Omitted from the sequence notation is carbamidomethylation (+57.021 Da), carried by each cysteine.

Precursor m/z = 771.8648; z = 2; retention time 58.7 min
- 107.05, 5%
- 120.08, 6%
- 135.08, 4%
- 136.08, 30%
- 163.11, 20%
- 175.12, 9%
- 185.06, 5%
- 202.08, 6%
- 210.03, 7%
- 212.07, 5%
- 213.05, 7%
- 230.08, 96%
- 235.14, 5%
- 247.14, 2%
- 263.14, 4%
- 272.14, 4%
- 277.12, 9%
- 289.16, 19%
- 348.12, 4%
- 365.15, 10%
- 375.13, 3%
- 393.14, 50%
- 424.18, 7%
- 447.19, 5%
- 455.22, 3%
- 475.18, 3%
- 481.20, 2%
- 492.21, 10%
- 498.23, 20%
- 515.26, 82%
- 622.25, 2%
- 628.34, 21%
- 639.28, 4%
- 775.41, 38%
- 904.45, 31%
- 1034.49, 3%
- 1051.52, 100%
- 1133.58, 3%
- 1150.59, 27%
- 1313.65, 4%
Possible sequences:
1) DNYVFEFIPENR 99%
PTMs: none; Calculated mass: 1541.7151 Da; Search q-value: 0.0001; Order not fixed by the main ion series: D1-N2, P9-E10
Ions assigned:
1051.52  y8
230.08  b2
515.26  y4
393.14  b3
775.41  y6
904.45  y7
136.08  imm Y
1150.59  y9
628.34  y5
498.23  y4-NH3
289.16  y2
492.21  b4
365.15  a3
175.12  y1
277.12  int(FE)
213.05  b2-NH3
424.18  int(FEF)
120.08  imm F
202.08  a2
235.14  int(YV-CO)
212.07  b2-H2O
263.14  int(YV)
639.28  b5
1313.65  y10
272.14  y2-NH3
475.18  b4-NH3
1034.49  y8-NH3
375.13  b3-H2O
622.25  b5-NH3
247.14  int(VF)

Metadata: Enzymatic digestion was performed using trypsin. Instrument: Q Exactive, HCD.